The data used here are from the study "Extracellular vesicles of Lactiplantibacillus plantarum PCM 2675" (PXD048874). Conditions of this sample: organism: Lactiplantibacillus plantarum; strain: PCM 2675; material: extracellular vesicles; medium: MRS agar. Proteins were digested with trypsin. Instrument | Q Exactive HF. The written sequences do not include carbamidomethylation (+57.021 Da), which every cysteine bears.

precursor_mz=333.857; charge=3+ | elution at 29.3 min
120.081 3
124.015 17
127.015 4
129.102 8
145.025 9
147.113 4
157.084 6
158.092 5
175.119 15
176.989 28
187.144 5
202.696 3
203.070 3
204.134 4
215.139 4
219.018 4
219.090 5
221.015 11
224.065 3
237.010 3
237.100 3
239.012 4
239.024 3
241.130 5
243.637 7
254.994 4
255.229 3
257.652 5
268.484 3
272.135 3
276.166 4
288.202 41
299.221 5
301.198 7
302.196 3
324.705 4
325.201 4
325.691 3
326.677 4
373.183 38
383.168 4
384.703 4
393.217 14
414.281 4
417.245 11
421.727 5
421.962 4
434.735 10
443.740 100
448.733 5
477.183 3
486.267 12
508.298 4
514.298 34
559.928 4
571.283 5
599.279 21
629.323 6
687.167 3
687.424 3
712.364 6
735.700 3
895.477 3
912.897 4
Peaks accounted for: 175.119 y1 | 288.202 y2 | 417.245 y3 | 514.298 y4 | 257.652 y4(2+) | 629.323 y5 | 393.217 y6(2+) | 443.740 y7(2+) | 215.139 b2 | 486.267 b4 | 243.637 b4(2+) | 712.364 b6 | 158.092 y1-NH3 | 384.703 y6-NH3(2+) | 434.735 y7-H2O(2+) | 187.144 a2 | 272.135 int. RD | 373.183 int. TRD
Top hit: LTRDPELR [99%]
Modifications: none | Theoretical neutral mass: 998.5509 Da | Backbone bonds with an ion: 7 of 7 | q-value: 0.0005 | Precursor neutral mass: 998.549 Da